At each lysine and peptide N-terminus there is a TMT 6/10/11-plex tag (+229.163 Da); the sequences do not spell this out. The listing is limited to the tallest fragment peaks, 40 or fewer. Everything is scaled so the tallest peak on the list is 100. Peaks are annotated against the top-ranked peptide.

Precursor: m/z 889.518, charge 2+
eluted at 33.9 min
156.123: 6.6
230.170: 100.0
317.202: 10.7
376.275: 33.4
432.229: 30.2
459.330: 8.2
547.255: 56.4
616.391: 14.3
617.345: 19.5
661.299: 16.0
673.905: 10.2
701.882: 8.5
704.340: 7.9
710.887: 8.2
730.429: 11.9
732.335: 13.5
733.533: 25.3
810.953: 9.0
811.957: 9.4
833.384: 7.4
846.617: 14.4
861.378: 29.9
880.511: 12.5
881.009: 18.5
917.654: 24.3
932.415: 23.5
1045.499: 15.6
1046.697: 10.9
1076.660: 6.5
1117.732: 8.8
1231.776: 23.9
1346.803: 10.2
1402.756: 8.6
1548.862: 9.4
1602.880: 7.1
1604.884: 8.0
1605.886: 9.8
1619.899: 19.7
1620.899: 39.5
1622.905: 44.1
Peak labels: 376.275 [y1] | 733.533 [y2] | 846.617 [y3] | 917.654 [y4] | 1046.697 [y5] | 1117.732 [y6] | 1231.776 [y7] | 616.391 [y7++] | 1346.803 [y8] | 673.905 [y8++] | 317.202 [b1] | 432.229 [b2] | 547.255 [b3] | 661.299 [b4] | 732.335 [b5] | 861.378 [b6] | 932.415 [b7] | 1045.499 [b8] | 1402.756 [b9] | 701.882 [b9++] | 704.340 [a5] | 833.384 [a6] | 880.511 [p-H2O++] | 881.009 [p-NH3++] | 230.170 [whole tag]
Best candidate: SDDNAEALKK, 0.99
Molecular formula: C68[13C]12H135N16[15N]3O25
Calculated mass: 1777.0190 Da
Explained intensity: 71%
Bond coverage: 9 of 9
Protein: Adenylate kinase 2 (Ak2, Q9U915)
Precursor neutral mass: 1777.021 Da
Order not shown by the fragments: none

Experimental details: Derived from Drosophila melanogaster. Experimental condition: run type: fraction series; strain: w1118; material: thorax (skeletal muscle), male; mixed conditions: age 1 week and 8 weeks; fraction: 8. Proteolysis was carried out with trypsin. Fragmentation was carried out by HCD, with Orbitrap Fusion as the instrument.